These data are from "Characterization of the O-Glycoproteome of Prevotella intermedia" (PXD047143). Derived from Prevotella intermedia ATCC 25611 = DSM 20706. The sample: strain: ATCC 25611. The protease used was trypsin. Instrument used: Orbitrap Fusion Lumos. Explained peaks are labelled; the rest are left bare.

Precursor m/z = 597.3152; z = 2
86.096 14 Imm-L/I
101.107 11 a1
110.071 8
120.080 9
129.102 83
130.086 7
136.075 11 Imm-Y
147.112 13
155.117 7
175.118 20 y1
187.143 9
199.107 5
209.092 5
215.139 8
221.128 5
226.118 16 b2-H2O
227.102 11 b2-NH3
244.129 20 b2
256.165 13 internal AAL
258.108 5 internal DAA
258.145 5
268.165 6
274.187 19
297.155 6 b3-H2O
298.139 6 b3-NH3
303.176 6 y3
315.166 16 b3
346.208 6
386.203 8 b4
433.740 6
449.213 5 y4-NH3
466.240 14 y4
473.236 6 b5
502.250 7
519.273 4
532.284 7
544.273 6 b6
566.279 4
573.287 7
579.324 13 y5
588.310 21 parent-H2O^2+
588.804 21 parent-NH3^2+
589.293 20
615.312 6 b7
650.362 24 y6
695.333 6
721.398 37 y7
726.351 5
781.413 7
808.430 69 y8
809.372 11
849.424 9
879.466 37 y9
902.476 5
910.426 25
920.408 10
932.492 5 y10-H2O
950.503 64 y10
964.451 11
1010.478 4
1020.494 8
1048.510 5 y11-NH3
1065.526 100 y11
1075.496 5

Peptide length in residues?
Length: 12 residues.

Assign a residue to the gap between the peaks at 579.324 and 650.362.
The two peaks differ by 71.038; this matches alanine (A), residue mass 71.037.

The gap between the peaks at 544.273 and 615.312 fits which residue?
Delta = 71.039; match: alanine (A) (residue mass 71.037).

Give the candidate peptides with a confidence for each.
KDAASAALYGAR
How sure: firm, 99%

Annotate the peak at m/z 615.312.
m/z: 615.312 | Ion: b7 | Description: the first 7 residues (KDAASAA), charge 1+

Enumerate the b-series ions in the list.
b2, b3, b4, b5, b6 and b7.

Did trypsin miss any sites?
1; cleavage was missed after K1.